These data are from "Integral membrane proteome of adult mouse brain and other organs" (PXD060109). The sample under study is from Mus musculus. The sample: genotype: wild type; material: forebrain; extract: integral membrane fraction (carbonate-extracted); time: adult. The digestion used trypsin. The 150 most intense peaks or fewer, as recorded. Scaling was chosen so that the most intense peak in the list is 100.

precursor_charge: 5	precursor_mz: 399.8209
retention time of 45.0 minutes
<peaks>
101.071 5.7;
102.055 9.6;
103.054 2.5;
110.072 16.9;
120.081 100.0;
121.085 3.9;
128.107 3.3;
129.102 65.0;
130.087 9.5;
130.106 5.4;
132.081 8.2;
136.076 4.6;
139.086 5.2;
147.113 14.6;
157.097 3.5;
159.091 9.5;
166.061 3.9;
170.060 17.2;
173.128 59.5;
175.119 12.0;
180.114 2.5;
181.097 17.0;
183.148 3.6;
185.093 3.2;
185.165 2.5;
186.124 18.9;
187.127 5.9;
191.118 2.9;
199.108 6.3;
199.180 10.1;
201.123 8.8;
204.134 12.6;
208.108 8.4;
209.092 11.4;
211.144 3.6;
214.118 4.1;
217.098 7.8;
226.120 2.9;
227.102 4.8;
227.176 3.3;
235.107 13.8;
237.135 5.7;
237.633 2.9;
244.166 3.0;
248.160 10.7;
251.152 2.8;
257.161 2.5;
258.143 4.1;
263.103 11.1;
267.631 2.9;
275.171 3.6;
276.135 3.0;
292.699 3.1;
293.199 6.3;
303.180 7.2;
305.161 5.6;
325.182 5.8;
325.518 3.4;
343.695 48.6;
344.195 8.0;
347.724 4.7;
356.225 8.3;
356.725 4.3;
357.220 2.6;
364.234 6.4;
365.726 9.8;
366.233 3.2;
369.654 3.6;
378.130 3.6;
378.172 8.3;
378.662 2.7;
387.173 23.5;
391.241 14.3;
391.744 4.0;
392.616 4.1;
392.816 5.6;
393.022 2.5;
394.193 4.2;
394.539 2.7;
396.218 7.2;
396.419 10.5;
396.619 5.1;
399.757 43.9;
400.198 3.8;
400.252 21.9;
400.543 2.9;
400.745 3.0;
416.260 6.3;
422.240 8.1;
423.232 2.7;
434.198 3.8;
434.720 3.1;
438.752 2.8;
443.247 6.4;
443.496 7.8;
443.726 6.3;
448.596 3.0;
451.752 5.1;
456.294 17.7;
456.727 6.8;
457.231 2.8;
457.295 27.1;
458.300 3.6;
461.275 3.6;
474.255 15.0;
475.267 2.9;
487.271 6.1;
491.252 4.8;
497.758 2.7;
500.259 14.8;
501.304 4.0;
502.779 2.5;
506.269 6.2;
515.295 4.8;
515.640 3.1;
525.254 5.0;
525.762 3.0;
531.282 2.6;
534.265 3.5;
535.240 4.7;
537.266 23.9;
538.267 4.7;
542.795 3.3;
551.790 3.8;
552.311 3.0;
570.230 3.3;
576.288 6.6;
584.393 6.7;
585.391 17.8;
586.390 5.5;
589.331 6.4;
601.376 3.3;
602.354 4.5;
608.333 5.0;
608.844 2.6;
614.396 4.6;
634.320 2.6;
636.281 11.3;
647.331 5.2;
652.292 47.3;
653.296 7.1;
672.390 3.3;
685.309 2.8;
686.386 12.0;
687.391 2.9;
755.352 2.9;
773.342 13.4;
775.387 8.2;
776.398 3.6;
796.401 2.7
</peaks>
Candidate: QPPESLKLEAGDKKPETK
Estimated confidence: very likely
Intensity explained: 19%
Backbone bonds with an ion: 11 of 17
Protein's organism: Mus musculus
Neutral mass: 1994.068 Da
Identified fragments:
a1: 101.071
imm. E: 102.055
y1-H2O: 129.102
y1-NH3: 130.087
y1-H2O isotope: 130.106
y1: 147.113
b2-H2O: 208.108
b2-NH3: 209.092
b2: 226.120
y4 2+: 237.633
y2: 248.160
b3-H2O: 305.161
y9 3+: 325.182
y9 3+ isotope: 325.518
y6 2+: 365.726
prec-H2O 5+: 396.218
prec-NH3 5+: 396.419
prec-NH3 5+ isotope: 396.619
b4-H2O: 434.198
y8 2+: 451.752
y4: 474.255
y9 2+: 487.271
b9-H2O 2+: 502.779
y14 3+: 515.295
y10 2+: 551.790
y5: 602.354
y11 2+: 608.333
b6-H2O: 634.320
Probably co-isolated: WVHQAC(cam)LQR (3+), giving y1 175.119, y2 303.180, y3 416.260, y4 576.288, y5 647.331, y6 775.387